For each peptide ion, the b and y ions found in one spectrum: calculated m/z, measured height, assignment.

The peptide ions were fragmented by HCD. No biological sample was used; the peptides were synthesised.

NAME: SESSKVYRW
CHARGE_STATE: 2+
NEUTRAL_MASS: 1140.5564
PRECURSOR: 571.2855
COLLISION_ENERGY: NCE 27
m/z  I(rel)  Ion
463.248  100  y7²⁺
623.330  55  y4
925.489  54  y7
217.082  46  b2
469.241  34  b8²⁺
524.262  34  y3
751.425  26  y5
838.457  26  y6
304.114  12  b3
205.097  11  y1
618.309  11  b6
419.732  10  y6²⁺
361.198  8  y2
527.769  8  y8²⁺
376.216  7  y5²⁺
519.241  5  b5
391.146  4  b4
781.373  4  b7

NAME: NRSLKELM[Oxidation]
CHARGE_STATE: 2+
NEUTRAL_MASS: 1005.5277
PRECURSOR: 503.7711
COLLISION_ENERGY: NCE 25
m/z  I(rel)  Ion
166.053  100  y1
841.489  92  b7
421.248  91  b7²⁺
728.405  65  b6
599.362  63  b5
279.137  58  y2
364.706  14  b6²⁺
271.151  11  b2
408.180  11  y3
536.275  11  y4
736.391  9  y6
300.185  3  b5²⁺

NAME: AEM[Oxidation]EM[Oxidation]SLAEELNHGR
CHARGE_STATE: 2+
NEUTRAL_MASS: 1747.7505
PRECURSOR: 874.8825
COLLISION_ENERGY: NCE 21
m/z  I(rel)  Ion
925.449  100  y8
774.843  93  y13²⁺
854.411  79  y7
1125.565  61  y10
232.140  54  y2
369.199  54  y3
483.242  54  y4
725.369  50  y6
596.326  46  y5
824.316  43  b7
1038.533  29  y9
895.354  25  b8
1266.523  21  b11
477.165  18  b4
624.200  18  b5
1153.439  18  b10
1401.643  18  y12

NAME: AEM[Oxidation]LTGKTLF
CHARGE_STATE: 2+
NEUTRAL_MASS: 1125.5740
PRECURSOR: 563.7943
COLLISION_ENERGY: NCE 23
m/z  I(rel)  Ion
166.086  100  y1
961.502  84  b9
463.754  74  y8²⁺
666.382  74  y6
348.122  62  b3
565.334  61  y5
779.466  57  y7
848.418  51  b8
481.255  34  b9²⁺
926.502  33  y8
562.254  30  b5
461.206  26  b4
201.087  25  b2
279.170  20  y2
424.713  18  b8²⁺
528.276  13  y9²⁺
747.371  11  b7
380.218  5  y3
508.313  5  y4
619.276  3  b6

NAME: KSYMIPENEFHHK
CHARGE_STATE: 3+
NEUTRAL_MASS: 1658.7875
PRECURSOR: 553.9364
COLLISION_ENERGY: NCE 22
m/z  I(rel)  Ion
766.354  100  y12²⁺
519.244  67  y8²⁺
623.322  67  b5
1037.480  33  y8
406.196  17  y6²⁺
510.238  17  b4
722.838  17  y11²⁺

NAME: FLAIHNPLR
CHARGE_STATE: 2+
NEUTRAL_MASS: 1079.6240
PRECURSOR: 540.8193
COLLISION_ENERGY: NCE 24
m/z  I(rel)  Ion
410.743  100  y7²⁺
636.358  95  y5
820.479  77  y7
332.197  53  b3
261.160  43  b2
499.299  36  y4
749.442  31  y6
467.285  30  y8²⁺
318.682  23  y5²⁺
375.224  21  y6²⁺
385.256  20  y3
582.340  17  b5
175.119  15  y1
696.383  11  b6
445.281  10  b4
906.520  7  b8
933.563  3  y8
288.203  2  y2
793.436  2  b7

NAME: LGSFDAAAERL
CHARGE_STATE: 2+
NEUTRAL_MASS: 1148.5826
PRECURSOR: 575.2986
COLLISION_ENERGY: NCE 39
m/z  I(rel)  Ion
630.357  100  y6
171.113  84  b2
745.384  65  y7
559.320  60  y5
488.283  47  y4
288.203  31  y2
258.145  28  b3
132.102  18  y1
417.246  12  y3
892.452  11  y8
1036.506  9  y10
979.484  7  y9

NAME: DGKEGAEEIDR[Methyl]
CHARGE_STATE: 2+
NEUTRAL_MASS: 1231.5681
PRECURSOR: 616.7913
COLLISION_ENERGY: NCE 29
m/z  I(rel)  Ion
803.389  100  y7
932.432  93  y8
559.278  57  y10²⁺
430.193  36  b4
530.767  32  y9²⁺
675.331  22  y5
189.135  19  y1
746.368  16  y6
301.151  14  b3
546.288  13  y4
417.246  8  y3
558.252  6  b6
1044.448  6  b10
487.215  5  b5
304.162  4  y2
687.294  3  b7
929.421  3  b9
402.198  2  y7²⁺
816.337  2  b8

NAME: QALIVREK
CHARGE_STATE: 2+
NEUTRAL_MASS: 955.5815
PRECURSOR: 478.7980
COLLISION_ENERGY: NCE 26
m/z  I(rel)  Ion
531.325  100  y4
757.493  96  y6
644.409  76  y5
200.103  36  b2
432.257  34  y3
405.745  32  b7²⁺
313.187  30  b3
379.250  22  y6²⁺
828.530  19  y7
322.708  17  y5²⁺
147.113  10  y1
414.769  9  y7²⁺
810.483  5  b7
276.155  3  y2
426.271  3  b4